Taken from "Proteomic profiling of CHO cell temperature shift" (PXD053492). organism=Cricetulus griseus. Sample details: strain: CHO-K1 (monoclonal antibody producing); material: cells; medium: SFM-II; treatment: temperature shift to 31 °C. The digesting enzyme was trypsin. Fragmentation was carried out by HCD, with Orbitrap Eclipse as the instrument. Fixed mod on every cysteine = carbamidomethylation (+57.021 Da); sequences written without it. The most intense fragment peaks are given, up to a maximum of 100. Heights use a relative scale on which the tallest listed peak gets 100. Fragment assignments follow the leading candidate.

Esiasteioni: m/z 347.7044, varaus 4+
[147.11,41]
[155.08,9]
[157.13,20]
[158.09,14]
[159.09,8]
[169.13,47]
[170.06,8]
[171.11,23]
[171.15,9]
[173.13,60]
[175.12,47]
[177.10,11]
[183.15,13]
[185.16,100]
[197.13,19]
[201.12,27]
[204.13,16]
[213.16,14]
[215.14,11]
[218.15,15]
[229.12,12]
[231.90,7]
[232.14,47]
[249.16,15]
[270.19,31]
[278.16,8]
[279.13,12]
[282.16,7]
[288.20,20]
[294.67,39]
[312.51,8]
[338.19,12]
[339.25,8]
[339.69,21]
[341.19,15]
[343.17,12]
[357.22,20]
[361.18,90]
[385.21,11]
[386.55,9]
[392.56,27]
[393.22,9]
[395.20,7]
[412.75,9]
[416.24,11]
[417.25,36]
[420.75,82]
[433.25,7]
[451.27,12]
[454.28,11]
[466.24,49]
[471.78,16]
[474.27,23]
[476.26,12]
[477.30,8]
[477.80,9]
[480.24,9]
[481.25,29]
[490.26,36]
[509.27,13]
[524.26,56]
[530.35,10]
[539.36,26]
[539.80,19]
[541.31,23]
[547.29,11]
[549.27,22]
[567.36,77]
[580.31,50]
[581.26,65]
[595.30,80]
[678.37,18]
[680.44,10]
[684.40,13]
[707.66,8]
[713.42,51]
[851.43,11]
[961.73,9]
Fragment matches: 147.11 y1 | 185.16 a2 | 204.13 y2 | 213.16 b2 | 294.67 y11++++ | 339.69 y6++ | 341.19 y3 | 392.56 y11+++ | 454.28 y4 | 490.26 y9++ | 539.80 y10++ | 541.31 y5 | 678.37 y6
Top candidate: LVPVSTLHSLHGK (firm, 99%)
Modified residues: none; Formula: C63H106N18O17; Theoretical neutral mass: 1386.7983 Da; Error: -7.1 ppm; Matched intensity: 20%; Bond coverage: 9 of 12; Neutral mass: 1386.788 Da